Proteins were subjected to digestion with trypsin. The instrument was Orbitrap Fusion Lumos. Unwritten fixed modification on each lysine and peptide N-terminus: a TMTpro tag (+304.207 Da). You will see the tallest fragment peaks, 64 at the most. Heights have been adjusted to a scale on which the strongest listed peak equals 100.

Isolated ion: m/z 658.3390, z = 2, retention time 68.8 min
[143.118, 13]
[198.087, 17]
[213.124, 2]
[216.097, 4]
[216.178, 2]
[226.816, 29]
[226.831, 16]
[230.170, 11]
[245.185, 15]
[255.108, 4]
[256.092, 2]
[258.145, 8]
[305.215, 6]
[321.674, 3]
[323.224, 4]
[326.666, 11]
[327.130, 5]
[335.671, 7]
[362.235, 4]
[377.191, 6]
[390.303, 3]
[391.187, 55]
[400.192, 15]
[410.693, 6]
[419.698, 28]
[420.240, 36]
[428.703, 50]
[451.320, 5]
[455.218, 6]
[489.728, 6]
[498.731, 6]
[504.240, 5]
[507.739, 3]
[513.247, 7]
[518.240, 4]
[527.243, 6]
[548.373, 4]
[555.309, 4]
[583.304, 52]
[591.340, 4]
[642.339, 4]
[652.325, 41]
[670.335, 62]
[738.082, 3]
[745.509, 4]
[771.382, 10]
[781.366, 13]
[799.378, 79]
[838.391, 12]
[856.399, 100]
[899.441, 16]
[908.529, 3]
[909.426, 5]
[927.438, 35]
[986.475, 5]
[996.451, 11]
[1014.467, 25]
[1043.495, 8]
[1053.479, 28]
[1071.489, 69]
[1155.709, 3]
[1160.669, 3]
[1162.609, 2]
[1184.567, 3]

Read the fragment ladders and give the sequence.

With m/z 658.3390 and charge 2+, the precursor has a neutral mass of 1314.663 Da.

b series, reading in from the N-terminus, initial value a proton (1.007):
b1 420.240: +419.233 = D with the terminal +304.21
b2 583.304: +163.064 = Y
b3 670.335: +87.031 = S
b4 799.378: +129.043 = E
b5 856.399: +57.021 = G
b6 927.438: +71.039 = A
b7 1014.467: +87.029 = S
b8 1071.489: +57.022 = G
b9 1184.567: +113.078 = L/I
Gap between the last b ion and the whole peptide (MH+, less water): 113.09 = L/I

Match = DYSEGASGLL, mass (calc.) = 1314.663 Da. Caveat: nothing in these steps tells L from I.

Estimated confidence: 99%
Peaks accounted for: 198.087 [int(GAS-H2O)] | 216.097 [int(GAS)] | 245.185 [y2] | 258.145 [int(SGL)] | 305.215 [cleaved tag] | 420.240 [b1] | 555.309 [a2] | 583.304 [b2] | 642.339 [a3] | 652.325 [b3-H2O] | 670.335 [b3] | 771.382 [a4] | 781.366 [b4-H2O] | 799.378 [b4] | 838.391 [b5-H2O] | 856.399 [b5] | 899.441 [a6] | 909.426 [b6-H2O] | 927.438 [b6] | 986.475 [a7] | 996.451 [b7-H2O] | 1014.467 [b7] | 1043.495 [a8] | 1053.479 [b8-H2O] | 1071.489 [b8] | 1184.567 [b9]